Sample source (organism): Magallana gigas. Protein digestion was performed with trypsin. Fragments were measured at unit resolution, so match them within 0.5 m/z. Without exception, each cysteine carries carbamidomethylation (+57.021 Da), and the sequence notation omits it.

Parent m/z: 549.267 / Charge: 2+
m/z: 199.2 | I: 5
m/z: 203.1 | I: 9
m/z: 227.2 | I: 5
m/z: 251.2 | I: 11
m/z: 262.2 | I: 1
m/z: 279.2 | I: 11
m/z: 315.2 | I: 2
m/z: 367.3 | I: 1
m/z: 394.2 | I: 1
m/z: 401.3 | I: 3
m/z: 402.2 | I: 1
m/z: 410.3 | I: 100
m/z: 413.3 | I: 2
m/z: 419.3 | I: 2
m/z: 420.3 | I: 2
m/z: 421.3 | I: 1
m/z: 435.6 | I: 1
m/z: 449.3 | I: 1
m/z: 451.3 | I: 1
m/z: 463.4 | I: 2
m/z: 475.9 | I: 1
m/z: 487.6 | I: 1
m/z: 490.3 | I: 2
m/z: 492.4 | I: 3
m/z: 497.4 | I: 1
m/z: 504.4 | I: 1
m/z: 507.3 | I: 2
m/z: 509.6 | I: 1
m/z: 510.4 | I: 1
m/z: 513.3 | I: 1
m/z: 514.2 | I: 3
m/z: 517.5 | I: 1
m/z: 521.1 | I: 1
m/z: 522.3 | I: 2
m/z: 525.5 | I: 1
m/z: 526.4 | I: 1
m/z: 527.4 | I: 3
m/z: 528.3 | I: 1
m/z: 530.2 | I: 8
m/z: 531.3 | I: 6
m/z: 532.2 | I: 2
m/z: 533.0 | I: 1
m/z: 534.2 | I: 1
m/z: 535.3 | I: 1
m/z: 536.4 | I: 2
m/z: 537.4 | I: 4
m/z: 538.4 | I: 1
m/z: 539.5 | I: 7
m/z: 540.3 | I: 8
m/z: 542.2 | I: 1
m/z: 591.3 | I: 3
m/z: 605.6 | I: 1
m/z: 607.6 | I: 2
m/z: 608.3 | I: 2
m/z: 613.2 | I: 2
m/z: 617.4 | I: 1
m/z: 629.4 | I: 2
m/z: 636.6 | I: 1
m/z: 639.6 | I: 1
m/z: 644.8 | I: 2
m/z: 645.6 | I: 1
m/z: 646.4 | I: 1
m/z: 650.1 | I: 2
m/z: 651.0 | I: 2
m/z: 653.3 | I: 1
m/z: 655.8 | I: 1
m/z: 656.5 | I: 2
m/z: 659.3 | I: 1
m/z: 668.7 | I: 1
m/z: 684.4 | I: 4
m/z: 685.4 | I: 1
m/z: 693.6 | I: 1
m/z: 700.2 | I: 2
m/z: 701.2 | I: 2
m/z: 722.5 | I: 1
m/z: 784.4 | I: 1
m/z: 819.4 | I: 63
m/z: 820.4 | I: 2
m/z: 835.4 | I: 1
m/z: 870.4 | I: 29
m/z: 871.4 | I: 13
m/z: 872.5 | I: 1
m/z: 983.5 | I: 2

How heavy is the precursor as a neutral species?
Subtract 1.00728 from the m/z and multiply the result by 2: 1096.519 Da.

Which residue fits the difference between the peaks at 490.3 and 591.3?
The step is 101.0; threonine (T) has residue mass 101.0 and matches it.

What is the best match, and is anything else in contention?
FMPMTAMIR (prob. 99%)

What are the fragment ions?
490.3 is y4 | 591.3 is y5 | 819.4 is y7 | 410.3 is y7²⁺ | 279.2 is b2 | 251.2 is a2 | 540.3 is p-H2O²⁺ | 820.4 is y7+i

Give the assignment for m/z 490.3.
The peak at m/z 490.3 belongs to y4, i.e. the last 4 residues (AMIR), charge 1+.

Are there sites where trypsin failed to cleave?
No.